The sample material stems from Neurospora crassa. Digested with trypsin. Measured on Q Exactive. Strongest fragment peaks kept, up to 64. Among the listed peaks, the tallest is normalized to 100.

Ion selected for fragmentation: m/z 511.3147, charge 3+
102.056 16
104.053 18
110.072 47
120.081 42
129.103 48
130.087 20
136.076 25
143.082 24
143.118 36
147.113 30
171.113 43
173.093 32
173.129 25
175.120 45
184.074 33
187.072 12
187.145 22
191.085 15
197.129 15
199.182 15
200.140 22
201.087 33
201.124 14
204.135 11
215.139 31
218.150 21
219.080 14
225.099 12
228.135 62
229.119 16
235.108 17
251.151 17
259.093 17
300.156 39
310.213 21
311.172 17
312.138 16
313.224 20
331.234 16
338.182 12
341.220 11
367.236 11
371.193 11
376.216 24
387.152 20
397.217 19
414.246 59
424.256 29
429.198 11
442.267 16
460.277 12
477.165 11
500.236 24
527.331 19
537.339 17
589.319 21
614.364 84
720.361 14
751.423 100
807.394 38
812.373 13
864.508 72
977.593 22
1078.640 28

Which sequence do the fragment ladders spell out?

The precursor m/z of 511.3147 at charge 3+ translates to a neutral mass of 1530.922 Da.

The y series goes from the C-terminus, and its starting value is water plus a proton (19.018):
y1 175.120: +156.102 = R
y? 414.246: +239.126 = an unassigned stretch
y? 527.331: +113.085 = L/I
y? 614.364: +87.033 = S
y? 751.423: +137.059 = H
y? 864.508: +113.085 = L/I
y? 977.593: +113.085 = L/I
y? 1078.640: +101.047 = T
What remains between the final y ion and the whole peptide (MH+)? 453.29 = an unassigned stretch

Stepping through the b ions from the N-terminus, beginning from a proton (1.007):
b2 171.113: +170.106 = a mass that would fit A + V, or G + L/I
b3 228.135: +57.022 = G
b4 341.220: +113.085 = L/I

From b 341.220, y 1078.640 and the neutral mass: 113.08 = L/I

Together the steps give (170.106 Da)GLLTLLHSL(239.126 Da)R, with each open stretch written as its mass. L = Leu or Ile.

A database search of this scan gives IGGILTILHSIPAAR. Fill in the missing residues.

IG weighs 170.106, for the gap of 170.106.
PAA weighs 239.127, for the gap of 239.126.
Peptide mass: 1530.925 Da (calculated).

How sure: 0.99
Fragment ions:
175.120  y1
414.246  y4
527.331  y5
614.364  y6
751.423  y7
376.216  y7++
864.508  y8
977.593  y9
1078.640  y10
171.113  b2
228.135  b3
341.220  b4
397.217  y4-NH3
537.339  b6-H2O
143.118  a2
200.140  a3
313.224  a4
143.082  int. AA
173.129  int. SI-CO
187.145  int. LT-CO
197.129  int. LT-H2O
201.124  int. SI
215.139  int. LT
225.099  int. HS
251.151  int. LH
338.182  int. LHS
110.072  immonium H